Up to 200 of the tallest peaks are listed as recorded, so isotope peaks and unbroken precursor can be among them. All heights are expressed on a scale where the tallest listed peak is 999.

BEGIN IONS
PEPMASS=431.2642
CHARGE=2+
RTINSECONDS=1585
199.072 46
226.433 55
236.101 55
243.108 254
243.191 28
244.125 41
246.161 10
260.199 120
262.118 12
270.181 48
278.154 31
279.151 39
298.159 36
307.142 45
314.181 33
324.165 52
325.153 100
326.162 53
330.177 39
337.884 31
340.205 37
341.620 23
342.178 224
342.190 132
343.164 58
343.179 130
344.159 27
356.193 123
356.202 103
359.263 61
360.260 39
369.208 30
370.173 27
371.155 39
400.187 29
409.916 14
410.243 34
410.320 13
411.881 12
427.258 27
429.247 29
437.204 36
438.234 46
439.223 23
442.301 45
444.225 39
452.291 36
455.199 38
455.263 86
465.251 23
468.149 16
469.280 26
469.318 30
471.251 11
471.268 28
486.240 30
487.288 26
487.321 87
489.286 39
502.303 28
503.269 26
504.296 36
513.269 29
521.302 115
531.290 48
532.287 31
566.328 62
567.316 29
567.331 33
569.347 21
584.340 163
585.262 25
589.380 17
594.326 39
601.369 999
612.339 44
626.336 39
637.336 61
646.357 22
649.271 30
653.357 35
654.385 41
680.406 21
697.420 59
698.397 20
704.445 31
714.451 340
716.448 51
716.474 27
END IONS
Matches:
1) FINQVLK, 99%
Modifications: none; Elemental formula: C41H68N10O10; Precursor mass error: +2.2 ppm; Intensity explained: 43%; Bonds covered: 5 of 6; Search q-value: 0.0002; Measured neutral mass: 860.514 Da; Residues whose order the peaks leave open: L6-K7
Fragment assignments:
mz,ion
260.20,y2
342.18,int NQV
356.19,int INQ
359.26,y3
455.26,int INQV
469.32,y4-H2O
486.24,b4-NH3
487.32,y4
503.27,b4
584.34,y5-NH3
601.37,y5
697.42,y6-NH3
698.40,b6-NH3
714.45,y6

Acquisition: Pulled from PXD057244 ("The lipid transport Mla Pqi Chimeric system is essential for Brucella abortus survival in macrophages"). In terms of species, the sample is from Brucella abortus. The study characterises Mpc, a lipid transport complex with homology to the Mla and Pqi systems, in Brucella abortus, looking at its roles in envelope stress tolerance, macrophage survival and outer membrane vesicle lipid composition. This proteomics dataset is a Strep-tag pull-down of MpcA from a strain carrying chromosomal MpcA-StrepTag, used to identify its interaction partners. Experimental condition: material: cell lysate; extract: Strep-tag affinity pull-down of MpcA (MagStrep XT beads). Proteins were cut into peptides with trypsin. Mass spectrometer used: timsTOF Pro.